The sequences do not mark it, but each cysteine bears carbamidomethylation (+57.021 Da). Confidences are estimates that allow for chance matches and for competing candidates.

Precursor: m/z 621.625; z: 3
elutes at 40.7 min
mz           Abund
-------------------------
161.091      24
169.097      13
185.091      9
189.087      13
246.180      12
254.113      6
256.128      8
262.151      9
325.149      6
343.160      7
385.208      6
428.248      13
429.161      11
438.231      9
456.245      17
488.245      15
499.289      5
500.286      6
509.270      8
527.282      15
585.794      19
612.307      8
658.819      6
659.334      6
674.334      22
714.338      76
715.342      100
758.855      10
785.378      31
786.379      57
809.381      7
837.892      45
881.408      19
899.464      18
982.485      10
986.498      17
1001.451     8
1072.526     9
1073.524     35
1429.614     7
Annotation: a2 = 161.091, b2 = 189.087, y2 = 246.180, y7-H2O++ = 385.208, internal PSED = 429.161, y11++ = 658.819, y6 = 674.334, y12-H2O++ = 714.338, y13++ = 758.855, y14++ = 809.381, y15++ = 837.892, y16++ = 881.408
Top candidate: TSGTAEERDEIPSEDVK (0.90)
Modifications: none
Intensity explained: 35%
Bonds covered: 7 of 16
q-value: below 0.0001

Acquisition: Sample organism: Cricetulus griseus. Experimental condition: strain: CHO-K1 (monoclonal antibody producing); material: cells; medium: SFM-II; treatment: temperature shift to 31 °C. The protease here was trypsin. Instrument used: Orbitrap Eclipse. Fragmentation used: HCD.